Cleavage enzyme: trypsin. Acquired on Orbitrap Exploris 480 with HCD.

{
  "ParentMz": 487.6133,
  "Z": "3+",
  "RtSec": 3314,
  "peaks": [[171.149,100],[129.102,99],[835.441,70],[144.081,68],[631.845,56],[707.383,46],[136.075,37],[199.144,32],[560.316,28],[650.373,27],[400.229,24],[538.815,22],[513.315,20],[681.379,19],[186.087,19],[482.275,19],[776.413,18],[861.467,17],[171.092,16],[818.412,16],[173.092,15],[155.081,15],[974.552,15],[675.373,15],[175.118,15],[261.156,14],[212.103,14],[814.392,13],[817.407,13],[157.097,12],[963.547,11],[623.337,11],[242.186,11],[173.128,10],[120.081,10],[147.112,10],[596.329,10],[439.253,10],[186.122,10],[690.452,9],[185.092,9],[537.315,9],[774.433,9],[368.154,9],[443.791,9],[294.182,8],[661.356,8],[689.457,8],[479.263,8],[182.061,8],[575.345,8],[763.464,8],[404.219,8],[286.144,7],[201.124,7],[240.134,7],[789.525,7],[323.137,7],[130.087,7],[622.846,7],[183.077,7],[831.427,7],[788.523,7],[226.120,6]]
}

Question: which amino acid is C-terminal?
R = arginine.

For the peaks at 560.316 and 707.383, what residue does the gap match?
Difference 147.067, in line with phenylalanine (F) (residue mass 147.068).

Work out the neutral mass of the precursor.
1459.818 Da, the result of (m/z minus 1.00728) times 3.

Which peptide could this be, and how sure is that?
{"VVADLKQFGTVQR": "99%"}

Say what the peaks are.
Imm-F at 120.081, a2 at 171.149, internal TV-CO at 173.128, y1 at 175.118, b2 at 199.144, internal TV at 201.124, a3 at 242.186, y8(2+) at 482.275, y9(2+) at 538.815, y5 at 560.316, y10(2+) at 596.329, y11-H2O(2+) at 622.846, y11-NH3(2+) at 623.337, y11(2+) at 631.845, y12(2+) at 681.379, y6 at 707.383, y7-NH3 at 818.412, y7 at 835.441, y8 at 963.547
Probable second peptide in the scan: EAANVPNIHLPQR [z=3] - y3 at 400.229, y4 at 513.315, y5 at 650.373, y8 at 974.552